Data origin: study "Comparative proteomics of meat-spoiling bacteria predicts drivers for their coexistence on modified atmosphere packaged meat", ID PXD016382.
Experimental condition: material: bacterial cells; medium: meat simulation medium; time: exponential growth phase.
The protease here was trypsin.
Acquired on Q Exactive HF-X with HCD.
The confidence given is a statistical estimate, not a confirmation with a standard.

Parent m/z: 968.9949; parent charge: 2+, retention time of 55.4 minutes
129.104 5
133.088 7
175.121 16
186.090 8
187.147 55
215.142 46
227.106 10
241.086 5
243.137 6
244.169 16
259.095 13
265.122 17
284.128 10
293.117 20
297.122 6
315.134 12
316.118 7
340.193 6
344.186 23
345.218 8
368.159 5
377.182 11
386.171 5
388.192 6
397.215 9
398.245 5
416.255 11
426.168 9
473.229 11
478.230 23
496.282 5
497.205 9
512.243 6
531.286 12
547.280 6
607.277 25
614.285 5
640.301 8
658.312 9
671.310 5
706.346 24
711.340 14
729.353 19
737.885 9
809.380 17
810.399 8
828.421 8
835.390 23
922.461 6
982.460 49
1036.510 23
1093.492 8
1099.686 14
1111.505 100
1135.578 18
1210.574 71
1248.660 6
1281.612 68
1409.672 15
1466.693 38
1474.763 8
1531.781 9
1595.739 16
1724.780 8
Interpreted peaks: 244.169 = y2 +PK | 345.218 = y3 +T | 416.255 = y4 +A | 1036.510 = y9 | 1135.578 = y10 +V | 1248.660 = y11 +L | 1474.763 = y13 +PE | 737.885 = y13++ | 1531.781 = y14 +G | 293.117 = b2 +EY | 129.104 = y1-H2O | 398.245 = y4-H2O | 388.192 = b3-H2O | 671.310 = b6-H2O | 265.122 = a2
Sequence: EYLGPELVDIYDNATPK
Certainty: very strong
Modified residues: none
Chemical formula: C88H133N19O30
Calculated mass: 1935.9466 Da
Mass error: +14.8 ppm
Intensity explained: 16%
Bonds covered: 9 of 16
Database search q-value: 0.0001
Measured neutral mass: 1935.975 Da
Residues the ladder does not order: E1-Y2, P5-E6, D9-N13, P16-K17
Likely interfering peptide: TLEEGQAVEFEVETSDR, 2+, precursor 969.96. Ions: 175.121 = y1 | 215.142 = b2 | 344.186 = b3 | 377.182 = y3 | 473.229 = b4 | 478.230 = y4 | 607.277 = y5 | 658.312 = b6 | 706.346 = y6 | 729.353 = b7 | 828.421 = b8 | 835.390 = y7 | 982.460 = y8 | 1111.505 = y9 | 1210.574 = y10 | 1281.612 = y11 | 1409.672 = y12 | 1466.693 = y13 | 1595.739 = y14 | 1724.780 = y15